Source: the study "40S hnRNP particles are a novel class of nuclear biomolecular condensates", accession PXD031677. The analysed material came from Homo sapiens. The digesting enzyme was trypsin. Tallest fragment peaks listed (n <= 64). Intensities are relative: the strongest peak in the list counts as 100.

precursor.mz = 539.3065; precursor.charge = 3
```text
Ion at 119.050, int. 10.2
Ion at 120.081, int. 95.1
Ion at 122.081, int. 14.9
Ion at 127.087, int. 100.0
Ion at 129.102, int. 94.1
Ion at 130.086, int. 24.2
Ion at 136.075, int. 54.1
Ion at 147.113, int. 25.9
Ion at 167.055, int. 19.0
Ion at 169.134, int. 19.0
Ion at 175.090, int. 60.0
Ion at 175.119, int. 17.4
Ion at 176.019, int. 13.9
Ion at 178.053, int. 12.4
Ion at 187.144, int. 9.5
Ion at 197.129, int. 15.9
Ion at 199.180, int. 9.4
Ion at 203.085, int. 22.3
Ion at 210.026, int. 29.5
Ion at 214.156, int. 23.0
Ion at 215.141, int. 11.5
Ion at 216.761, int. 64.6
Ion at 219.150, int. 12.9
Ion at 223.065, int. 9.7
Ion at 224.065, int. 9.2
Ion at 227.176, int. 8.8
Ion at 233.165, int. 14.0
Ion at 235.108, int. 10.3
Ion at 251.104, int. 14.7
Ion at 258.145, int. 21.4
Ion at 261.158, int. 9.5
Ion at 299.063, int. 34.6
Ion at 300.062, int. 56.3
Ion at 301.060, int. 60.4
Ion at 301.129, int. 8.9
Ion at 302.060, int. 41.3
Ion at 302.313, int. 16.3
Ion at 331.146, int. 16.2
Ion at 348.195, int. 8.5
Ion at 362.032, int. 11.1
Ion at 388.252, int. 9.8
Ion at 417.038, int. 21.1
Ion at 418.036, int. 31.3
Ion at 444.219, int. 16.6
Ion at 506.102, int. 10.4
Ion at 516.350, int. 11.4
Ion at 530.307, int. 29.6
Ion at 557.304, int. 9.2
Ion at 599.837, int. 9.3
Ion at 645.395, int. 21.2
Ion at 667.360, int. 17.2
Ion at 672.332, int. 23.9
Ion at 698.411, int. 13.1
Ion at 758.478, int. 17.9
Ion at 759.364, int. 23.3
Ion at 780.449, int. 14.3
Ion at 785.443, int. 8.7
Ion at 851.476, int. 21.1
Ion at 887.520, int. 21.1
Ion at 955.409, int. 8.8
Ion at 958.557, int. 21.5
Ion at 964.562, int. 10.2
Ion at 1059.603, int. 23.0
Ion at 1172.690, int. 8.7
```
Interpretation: AMQLLTAEIEKIQK [99%]
Chemical formula: C71H126N18O22S | Monoisotopic mass: 1614.9015 Da | Precursor mass error: -2.4 ppm | Matched intensity: 29% | Backbone bonds with an ion: 11 of 13 | Protein: KH domain-containing, RNA-binding, signal transduction-associated protein 1 (KHDRBS1, Q07666) | Protein positions: 121-134 | Protein's organism: Homo sapiens
Peak annotations:
  147.113 y1 +K
  388.252 y3 +IQ
  516.350 y4 +K
  645.395 y5 +E
  758.478 y6 +I
  887.520 y7 +E
  958.557 y8 +A
  1059.603 y9 +T
  530.307 y9++
  1172.690 y10 +L
  203.085 b2 +AM
  331.146 b3 +Q
  129.102 y1-H2O
  130.086 y1-NH3
  258.145 y2-NH3
  698.411 y12-H2O++
  175.090 a2